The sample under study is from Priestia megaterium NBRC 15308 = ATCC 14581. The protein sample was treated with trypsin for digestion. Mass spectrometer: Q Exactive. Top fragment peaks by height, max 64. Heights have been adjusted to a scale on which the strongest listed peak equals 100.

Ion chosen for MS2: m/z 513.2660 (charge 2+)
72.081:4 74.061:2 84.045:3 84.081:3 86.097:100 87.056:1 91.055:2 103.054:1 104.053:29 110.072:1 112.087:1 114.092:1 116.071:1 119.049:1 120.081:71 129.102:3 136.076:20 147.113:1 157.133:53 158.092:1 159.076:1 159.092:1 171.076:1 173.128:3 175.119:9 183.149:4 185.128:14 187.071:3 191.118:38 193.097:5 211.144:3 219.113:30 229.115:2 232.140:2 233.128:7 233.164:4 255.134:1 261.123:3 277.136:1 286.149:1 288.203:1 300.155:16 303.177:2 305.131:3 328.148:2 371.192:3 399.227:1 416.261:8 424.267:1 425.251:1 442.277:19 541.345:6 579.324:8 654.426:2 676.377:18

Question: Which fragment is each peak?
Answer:
ion	m/z
y1	175.119
y2	303.177
y3	416.261
y4	579.324
y5	676.377
b2	219.113
y1-NH3	158.092
y2-NH3	286.149
a2	191.118
int(PY-CO)	233.128
int(PY)	261.123
imm(Q-NH3)	84.045
imm(L/I)	86.097
imm(M)	104.053
imm(R-NH3)	112.087
imm(F)	120.081
imm(Y)	136.076

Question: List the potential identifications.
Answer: FAMPYLQR, probability 99%
Looks chimeric with: AIDALVPIGR, charge 2, m/z 512.81; its peaks: b2 185.128, y2 232.140, b3 300.155, b4 371.192, y4 442.277, y5 541.345, y6 654.426